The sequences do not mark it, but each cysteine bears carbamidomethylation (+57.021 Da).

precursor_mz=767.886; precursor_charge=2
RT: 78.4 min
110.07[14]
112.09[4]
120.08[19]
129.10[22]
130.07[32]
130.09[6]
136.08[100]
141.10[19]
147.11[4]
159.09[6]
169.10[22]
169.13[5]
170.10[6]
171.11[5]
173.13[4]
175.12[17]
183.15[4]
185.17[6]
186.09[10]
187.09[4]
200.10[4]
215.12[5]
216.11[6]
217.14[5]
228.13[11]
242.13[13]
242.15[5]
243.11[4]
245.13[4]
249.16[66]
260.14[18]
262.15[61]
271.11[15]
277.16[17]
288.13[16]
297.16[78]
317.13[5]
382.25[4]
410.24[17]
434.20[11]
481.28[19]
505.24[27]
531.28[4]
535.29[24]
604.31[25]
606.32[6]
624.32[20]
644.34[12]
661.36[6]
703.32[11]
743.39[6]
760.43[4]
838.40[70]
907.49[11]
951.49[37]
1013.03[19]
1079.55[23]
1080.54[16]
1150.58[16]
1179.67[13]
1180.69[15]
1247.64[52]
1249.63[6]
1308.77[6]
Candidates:
1. WTPAQLAYVAGDSR: 99%
Mods: none
Elemental formula: C69H103N19O21
Bonds covered: 10 of 13
From protein: AMP-dependent synthetase and ligase (Pden_1292, A1B1K3)
Residues: 91-104
Organism: Paracoccus denitrificans
Precursor neutral mass: 1533.757 Da
Residues the ladder does not order: W1-T2, A7-Y8, G11-D12
Annotation:
- imm. R-17, 112.09
- imm. Y, 136.08
- int(PA-28), 141.10
- imm. W, 159.09
- int(PA), 169.10
- int(VA), 171.11
- y1, 175.12
- int(AQ), 200.10
- int(VAG), 228.13
- int(QL), 242.15
- a2, 260.14
- y2, 262.15
- b2, 288.13
- int(PAQ), 297.16
- int(PAQL), 410.24
- y4, 434.20
- int(PAQLA), 481.28
- y5, 505.24
- y10-18^2+, 531.28
- y6, 604.31
- y12^2+, 624.32
- int(PAQLAY), 644.34
- y8, 838.40
- y9, 951.49
- y10, 1079.55
- y11, 1150.58
- y12, 1247.64

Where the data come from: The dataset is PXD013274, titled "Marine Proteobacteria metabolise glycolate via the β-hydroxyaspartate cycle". Sample species: Paracoccus denitrificans PD1222. Sample conditions: strain: PD1222; material: cells; time: mid-exponential phase; extract: SDS lysate, tryptic peptides (SP3). Proteins were cut into peptides with trypsin. For these measurements the instrument was Q Exactive.